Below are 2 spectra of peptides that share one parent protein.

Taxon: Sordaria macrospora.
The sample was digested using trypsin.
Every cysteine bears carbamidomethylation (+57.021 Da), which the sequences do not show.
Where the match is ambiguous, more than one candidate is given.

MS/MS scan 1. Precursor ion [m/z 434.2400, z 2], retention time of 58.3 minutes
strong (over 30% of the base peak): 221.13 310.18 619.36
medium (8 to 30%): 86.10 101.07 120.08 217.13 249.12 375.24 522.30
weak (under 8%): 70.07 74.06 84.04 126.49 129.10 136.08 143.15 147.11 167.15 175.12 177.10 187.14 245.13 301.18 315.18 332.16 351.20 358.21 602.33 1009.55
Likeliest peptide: TFPFSLR
Certainty: probable
Other contenders: -
What each peak is: {"221.13": "a2", "619.36": "y5", "310.18": "y5 2+", "522.30": "y4", "375.24": "y3", "120.08": "immonium F", "217.13": "internal FP-CO", "86.10": "immonium L/I", "249.12": "b2", "175.12": "y1", "245.13": "internal FP", "74.06": "a1", "602.33": "y5-NH3", "332.16": "internal PFS", "301.18": "y5-H2O 2+", "358.21": "y3-NH3"}

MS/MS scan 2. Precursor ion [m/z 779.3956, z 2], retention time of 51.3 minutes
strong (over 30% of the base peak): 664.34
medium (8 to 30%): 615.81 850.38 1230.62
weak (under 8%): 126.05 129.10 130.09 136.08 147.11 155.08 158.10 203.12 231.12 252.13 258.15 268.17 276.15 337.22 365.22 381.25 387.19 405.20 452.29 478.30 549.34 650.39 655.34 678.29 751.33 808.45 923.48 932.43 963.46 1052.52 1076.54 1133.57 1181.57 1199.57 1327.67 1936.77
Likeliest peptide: MVPPGLLATGTDEEK
Certainty: secure
Other contenders: -
What each peak is: {"664.34": "y13 2+", "1230.62": "y12", "615.81": "y12 2+", "850.38": "y8", "203.12": "a2", "1327.67": "y13", "963.46": "y9", "1133.57": "y11", "147.11": "y1", "276.15": "y2", "129.10": "y1-H2O", "478.30": "internal PPGLL", "258.15": "y2-H2O", "231.12": "b2", "365.22": "internal PPGL", "678.29": "y6", "268.17": "internal PGL", "405.20": "y3", "130.09": "y1-NH3", "655.34": "y13-H2O 2+", "387.19": "y3-H2O", "549.34": "internal PPGLLA", "1076.54": "y10", "155.08": "internal PG", "381.25": "internal PGLL", "452.29": "internal PGLLA", "252.13": "internal PPG"}

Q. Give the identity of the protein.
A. Curved DNA-binding protein (SMACR_01860, A0A8S8ZYR5).

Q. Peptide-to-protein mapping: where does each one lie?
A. MVPPGLLATGTDEEK (163-177), TFPFSLR (296-302).

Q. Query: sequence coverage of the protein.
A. Coverage 5% (22/410 residues).